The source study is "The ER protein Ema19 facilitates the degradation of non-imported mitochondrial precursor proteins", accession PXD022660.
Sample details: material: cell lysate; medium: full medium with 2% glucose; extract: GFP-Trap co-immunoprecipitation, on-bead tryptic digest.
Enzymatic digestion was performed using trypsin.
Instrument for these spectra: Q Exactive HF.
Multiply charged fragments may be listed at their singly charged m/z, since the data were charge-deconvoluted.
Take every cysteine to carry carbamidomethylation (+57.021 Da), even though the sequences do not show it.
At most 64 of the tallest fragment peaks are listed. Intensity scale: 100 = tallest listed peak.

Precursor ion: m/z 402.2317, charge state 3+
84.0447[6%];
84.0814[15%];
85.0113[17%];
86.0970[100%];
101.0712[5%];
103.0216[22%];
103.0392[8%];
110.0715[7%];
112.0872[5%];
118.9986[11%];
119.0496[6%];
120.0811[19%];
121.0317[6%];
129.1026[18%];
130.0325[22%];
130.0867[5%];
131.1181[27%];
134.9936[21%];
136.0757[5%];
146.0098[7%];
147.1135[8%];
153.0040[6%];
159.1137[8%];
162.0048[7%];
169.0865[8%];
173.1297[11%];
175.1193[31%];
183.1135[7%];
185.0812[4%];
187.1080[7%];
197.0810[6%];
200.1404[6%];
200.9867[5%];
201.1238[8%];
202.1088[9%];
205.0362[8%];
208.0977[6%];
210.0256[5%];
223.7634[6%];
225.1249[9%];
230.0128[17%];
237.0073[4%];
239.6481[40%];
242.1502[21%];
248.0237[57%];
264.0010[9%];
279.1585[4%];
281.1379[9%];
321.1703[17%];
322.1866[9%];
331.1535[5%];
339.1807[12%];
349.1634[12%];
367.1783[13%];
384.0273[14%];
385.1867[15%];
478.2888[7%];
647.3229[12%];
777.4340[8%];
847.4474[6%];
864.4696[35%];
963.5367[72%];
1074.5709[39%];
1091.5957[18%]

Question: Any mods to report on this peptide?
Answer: No, none.

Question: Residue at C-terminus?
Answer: That is arginine (R).

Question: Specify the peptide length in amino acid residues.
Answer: It contains 10 residues.

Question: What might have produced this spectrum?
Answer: LQVSLADFRR
Conf.: high

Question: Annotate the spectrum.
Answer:
- immonium Q-NH3, 84.0447
- immonium L/I, 86.0970
- immonium Q, 101.0712
- immonium R-NH3, 112.0872
- immonium F, 120.0811
- internal-VS-CO, 159.1137
- internal-SL-CO, 173.1297
- y1, 175.1193
- internal-SL-H2O, 183.1135
- internal-VS, 187.1080
- internal-SL, 201.1238
- b2-NH3, 225.1249
- y3++, 239.6481
- b2, 242.1502
- y3, 478.2888
- y5-NH3, 647.3229
- y6, 777.4340
- y7-NH3, 847.4474
- y7, 864.4696
- y8, 963.5367
- y9-NH3, 1074.5709
- y9, 1091.5957

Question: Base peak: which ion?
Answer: Ion immonium L/I is the peak at m/z 86.0970: the immonium ion of leucine or isoleucine.

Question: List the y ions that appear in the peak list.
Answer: y1, y3, y6, y7, y8 and y9.

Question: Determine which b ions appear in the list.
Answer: b2.